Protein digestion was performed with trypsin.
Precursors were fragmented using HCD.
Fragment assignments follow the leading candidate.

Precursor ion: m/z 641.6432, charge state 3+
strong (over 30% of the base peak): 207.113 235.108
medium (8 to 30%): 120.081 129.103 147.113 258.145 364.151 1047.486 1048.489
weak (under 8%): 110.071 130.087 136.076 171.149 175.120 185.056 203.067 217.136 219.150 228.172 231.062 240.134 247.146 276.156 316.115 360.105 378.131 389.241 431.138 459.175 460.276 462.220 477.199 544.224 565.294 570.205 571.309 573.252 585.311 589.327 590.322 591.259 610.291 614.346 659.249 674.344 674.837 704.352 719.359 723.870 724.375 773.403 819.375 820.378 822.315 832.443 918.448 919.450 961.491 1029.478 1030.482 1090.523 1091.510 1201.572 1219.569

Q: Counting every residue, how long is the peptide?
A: Number of residues: 16.

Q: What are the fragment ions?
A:
  120.08 immonium F
  129.10 y1-H2O
  130.09 y1-NH3
  147.11 y1
  203.07 a2
  231.06 b2
  258.15 y2-H2O
  276.16 y2
  316.12 int(EGE)
  378.13 b3
  462.22 y4
  477.20 b4
  573.25 y5-H2O
  591.26 y5
  610.29 y10++
  674.34 y11++
  719.36 y6
  723.87 y12++
  724.38 y12++ isotope
  773.40 y13++
  832.44 y7
  961.49 y8
  1090.52 y9
  1201.57 y10-H2O
  1219.57 y10

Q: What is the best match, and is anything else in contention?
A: DDFVVKEEEIKEGEEK
Confidence: confident

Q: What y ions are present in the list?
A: y1, y2, y4, y5, y6, y7, y8, y9, y10, y11, y12 and y13.